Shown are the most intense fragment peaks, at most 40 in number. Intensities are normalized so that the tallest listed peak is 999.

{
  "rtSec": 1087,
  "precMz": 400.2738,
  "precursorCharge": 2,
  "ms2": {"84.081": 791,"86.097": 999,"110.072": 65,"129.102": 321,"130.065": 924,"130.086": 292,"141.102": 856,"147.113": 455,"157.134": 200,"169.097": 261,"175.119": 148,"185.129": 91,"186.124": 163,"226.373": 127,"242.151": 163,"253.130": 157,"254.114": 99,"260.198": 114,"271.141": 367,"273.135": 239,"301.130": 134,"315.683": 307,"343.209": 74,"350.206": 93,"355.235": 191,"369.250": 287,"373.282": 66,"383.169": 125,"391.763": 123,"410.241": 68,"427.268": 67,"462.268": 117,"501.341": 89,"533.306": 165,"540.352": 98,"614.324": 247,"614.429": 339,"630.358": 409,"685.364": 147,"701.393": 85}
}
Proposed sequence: AIKNLLK
Estimated probability: 35%
Other possibilities: LAKNLLK, 20%; KVAQLIK, 5%
Another sequence also explains some of the peaks.
Precursor neutral mass: 798.533 Da
What each peak is under the best match: 84.081 Imm-K-NH3, 86.097 Imm-L/I, 129.102 y(1)-H2O, 130.086 y(1)-NH3, 147.113 y(1), 157.134 a(2), 185.129 b(2), 260.198 y(2), 373.282 y(3), 391.763 prec-NH3^2, 410.241 b(4)-NH3, 427.268 b(4), 540.352 b(5)

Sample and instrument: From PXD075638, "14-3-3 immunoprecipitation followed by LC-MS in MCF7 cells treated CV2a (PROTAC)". Biological source: Homo sapiens. The study tests whether a molecular glue-based PROTAC (CV2a), linking a 14-3-3/ERα stabilizer to a VHL ligand, stabilizes the 14-3-3/ERα complex in cells. MCF7 cells were treated with vehicle (DMSO) or 10 µM CV2a for 6 or 24 h, and endogenous 14-3-3 was immunoprecipitated and its interactors were profiled by label-free LC-MS/MS. Protein digestion was performed with trypsin. How were the spectra acquired? On Orbitrap Exploris 480, using HCD.